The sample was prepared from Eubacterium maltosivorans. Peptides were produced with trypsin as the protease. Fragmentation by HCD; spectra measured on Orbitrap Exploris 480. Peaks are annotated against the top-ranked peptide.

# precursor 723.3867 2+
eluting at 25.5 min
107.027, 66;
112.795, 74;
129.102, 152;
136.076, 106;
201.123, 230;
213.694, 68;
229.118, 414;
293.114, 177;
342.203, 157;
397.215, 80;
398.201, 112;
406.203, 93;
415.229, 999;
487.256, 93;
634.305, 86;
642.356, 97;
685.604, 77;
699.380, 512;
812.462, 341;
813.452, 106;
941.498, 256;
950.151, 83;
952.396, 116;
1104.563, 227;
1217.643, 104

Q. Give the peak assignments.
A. 415.229: y4, 642.356: y7, 699.380: y8, 812.462: y9, 941.498: y10, 1104.563: y11, 1217.643: y12, 229.118: b2, 342.203: b3, 634.305: b5, 129.102: y1-H2O, 397.215: y4-H2O, 398.201: y4-NH3, 487.256: b4-H2O, 201.123: a2, 293.114: YE internal, 136.076: imm Y

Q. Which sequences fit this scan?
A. EVIYEIGGGIPNGK, probability 99%

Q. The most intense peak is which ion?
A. You are looking at y4 at m/z 415.229, which corresponds to the last 4 residues (PNGK), charge 1+.

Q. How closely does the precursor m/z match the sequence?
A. The theoretical value, m/z 723.3854, yields a relative error of +1.8 ppm.

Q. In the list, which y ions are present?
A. y4, y7, y8, y9, y10, y11 and y12.

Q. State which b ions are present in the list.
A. b2, b3 and b5.